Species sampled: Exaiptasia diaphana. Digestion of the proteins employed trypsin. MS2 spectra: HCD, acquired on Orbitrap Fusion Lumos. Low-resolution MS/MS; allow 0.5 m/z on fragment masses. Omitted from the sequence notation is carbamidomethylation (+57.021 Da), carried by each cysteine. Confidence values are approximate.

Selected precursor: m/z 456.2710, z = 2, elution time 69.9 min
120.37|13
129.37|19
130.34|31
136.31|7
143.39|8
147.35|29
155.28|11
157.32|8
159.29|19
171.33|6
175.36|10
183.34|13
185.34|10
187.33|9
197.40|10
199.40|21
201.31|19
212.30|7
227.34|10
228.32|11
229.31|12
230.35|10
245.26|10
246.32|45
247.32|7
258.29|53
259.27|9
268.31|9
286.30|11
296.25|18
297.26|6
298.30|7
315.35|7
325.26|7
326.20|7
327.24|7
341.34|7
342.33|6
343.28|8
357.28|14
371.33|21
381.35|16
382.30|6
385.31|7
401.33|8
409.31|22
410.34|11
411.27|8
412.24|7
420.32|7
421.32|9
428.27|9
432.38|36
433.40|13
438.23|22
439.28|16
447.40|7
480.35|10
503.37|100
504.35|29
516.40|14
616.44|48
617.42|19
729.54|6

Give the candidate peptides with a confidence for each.
[Gln->pyro-Glu]-QALLAWVK
Confidence: very strong

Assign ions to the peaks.
y(4) 503.37
y(5) 616.44
y(2) 246.32
y(3) 432.38
y(4) 13C 504.35
b(4) 409.31
immonium W 159.29
y(5) 13C 617.42
b(3) 296.25
a(4) 381.35
y(3) 13C 433.40
b(5) 480.35
a(3) 268.31
precursor-H2O^2+ 447.40
y(6) 729.54

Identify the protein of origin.
Calponin-homology (CH) domain-containing protein (A0A913WYH0), residues 461 to 468.

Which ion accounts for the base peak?
The peak at m/z 503.37 comes from y(4), that is, the last 4 residues (AWVK), charge 1+.